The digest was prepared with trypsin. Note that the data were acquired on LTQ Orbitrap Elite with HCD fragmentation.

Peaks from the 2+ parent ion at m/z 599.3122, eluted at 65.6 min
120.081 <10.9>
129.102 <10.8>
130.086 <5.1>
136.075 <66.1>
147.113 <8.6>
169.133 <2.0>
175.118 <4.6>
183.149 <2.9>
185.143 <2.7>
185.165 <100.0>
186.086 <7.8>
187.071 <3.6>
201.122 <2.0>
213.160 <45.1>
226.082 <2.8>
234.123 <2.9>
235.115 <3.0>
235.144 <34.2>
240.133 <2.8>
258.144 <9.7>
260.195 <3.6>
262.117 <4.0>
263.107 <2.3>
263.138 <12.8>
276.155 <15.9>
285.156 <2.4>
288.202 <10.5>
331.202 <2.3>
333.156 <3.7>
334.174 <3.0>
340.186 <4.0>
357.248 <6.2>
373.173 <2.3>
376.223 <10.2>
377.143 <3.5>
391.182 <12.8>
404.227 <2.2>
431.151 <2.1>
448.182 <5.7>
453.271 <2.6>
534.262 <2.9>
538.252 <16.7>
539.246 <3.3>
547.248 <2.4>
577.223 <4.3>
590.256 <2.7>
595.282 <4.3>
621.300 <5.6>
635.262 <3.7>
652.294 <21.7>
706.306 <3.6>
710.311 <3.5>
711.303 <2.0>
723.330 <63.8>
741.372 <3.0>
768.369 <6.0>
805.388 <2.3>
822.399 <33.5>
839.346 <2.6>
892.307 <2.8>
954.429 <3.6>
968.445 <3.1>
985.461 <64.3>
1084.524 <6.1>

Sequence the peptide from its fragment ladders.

The neutral mass calculated from the precursor m/z 599.3122 and charge 2+ is 1196.610 Da.

The y-ion series, read from the C-terminus, with a start of 19.018 (water plus a proton):
y1 147.113: +128.095 = K
y2 276.155: +129.042 = E
y3 391.182: +115.027 = D
y4 538.252: +147.070 = F
y5 652.294: +114.042 = N
y6 723.330: +71.036 = A
y7 822.399: +99.069 = V
y8 985.461: +163.062 = Y
y9 1084.524: +99.063 = V
What is left from the last y ion to MH+: 113.09 = L/I

With a proton (1.007) as the starting point, the b ladder from the N-terminus reads:
b2 213.160: +212.153 = a gap, perhaps L/I + V
b3 376.223: +163.063 = Y

Peptide matched to the spectrum: LVYVANFDEK, computed mass 1196.608 Da. The mass differences alone cannot distinguish L from I.

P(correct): 99%
Explained peaks: {"185.17": "a2", "136.08": "Y immonium", "985.46": "y8", "723.33": "y6", "213.16": "b2", "235.14": "internal-VY-CO", "822.40": "y7", "652.29": "y5", "538.25": "y4", "276.16": "y2", "263.14": "internal-VY", "391.18": "y3", "120.08": "F immonium", "129.10": "y1-H2O", "376.22": "b3", "258.14": "y2-H2O", "147.11": "y1", "186.09": "internal-AN", "1084.52": "y9", "448.18": "internal-ANFD", "130.09": "y1-NH3", "262.12": "internal-NF", "635.26": "y5-NH3", "333.16": "internal-ANF", "706.31": "y6-NH3", "377.14": "internal-NFD", "334.17": "internal-YVA", "234.12": "internal-NF-CO", "285.16": "internal-VAN", "373.17": "y3-H2O"}